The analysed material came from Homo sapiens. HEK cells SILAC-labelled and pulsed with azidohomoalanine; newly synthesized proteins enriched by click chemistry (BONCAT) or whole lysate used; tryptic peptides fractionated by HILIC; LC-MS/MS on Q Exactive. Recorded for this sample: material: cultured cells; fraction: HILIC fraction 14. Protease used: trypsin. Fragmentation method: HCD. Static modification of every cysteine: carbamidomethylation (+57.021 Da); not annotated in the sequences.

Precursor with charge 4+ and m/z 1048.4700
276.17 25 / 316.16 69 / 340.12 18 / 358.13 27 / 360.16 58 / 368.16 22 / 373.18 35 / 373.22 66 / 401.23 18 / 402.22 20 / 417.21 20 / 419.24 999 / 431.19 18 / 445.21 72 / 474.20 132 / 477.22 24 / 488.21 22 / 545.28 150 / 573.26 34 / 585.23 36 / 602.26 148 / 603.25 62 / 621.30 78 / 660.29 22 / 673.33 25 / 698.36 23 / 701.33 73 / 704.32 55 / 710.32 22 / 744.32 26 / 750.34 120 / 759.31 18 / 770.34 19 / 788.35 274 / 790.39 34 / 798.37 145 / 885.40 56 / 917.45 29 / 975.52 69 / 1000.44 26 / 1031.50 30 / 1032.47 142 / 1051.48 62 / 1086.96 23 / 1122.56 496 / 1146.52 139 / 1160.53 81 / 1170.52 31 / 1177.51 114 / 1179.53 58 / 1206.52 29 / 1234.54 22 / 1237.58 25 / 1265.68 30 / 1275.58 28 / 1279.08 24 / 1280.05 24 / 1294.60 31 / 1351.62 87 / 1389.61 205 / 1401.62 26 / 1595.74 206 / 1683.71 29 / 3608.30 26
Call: GADPFKGDPFQNDPFAEQ(deam)QTTSTDPFGGDPFKESDPFR - 45%; else GADPFKGDPFQNDPFAEQQ(deam)TTSTDPFGGDPFKESDPFR - 40%
Protein: Epidermal growth factor receptor substrate 15-like 1 (EPS15L1, Q9UBC2) | Taxon: Homo sapiens | Precursor neutral mass: 4189.851 Da
Interpreted peaks for the first candidate: y3 419.24 | y9 1122.56 | b8 788.35 | y14 1595.74 | b13 1389.61 | internal PFQND 602.26 | y14^2 798.37 | b10 1032.47 | internal NDPF 474.20 | y6 750.34 | y12 1351.62 | b11 1160.53 | y5 621.30 | internal PFAE 445.21 | internal PFA 316.16 | internal PFK 373.22 | y21^2 1179.53 | internal DPF 360.16 | b9 885.40 | internal PFKESD 704.32 | internal PFQ 373.18 | y21-H2O^2 1170.52 | y11 1294.60 | internal QND 358.13 | y18^2 1000.44 | y25^2 1401.62 | y10 1237.58 | internal FK 276.17 | b7 673.33 | b5 488.21 | y3-NH3 402.22 | b8-H2O 770.34 | y3-H2O 401.23 | internal ADPF 431.19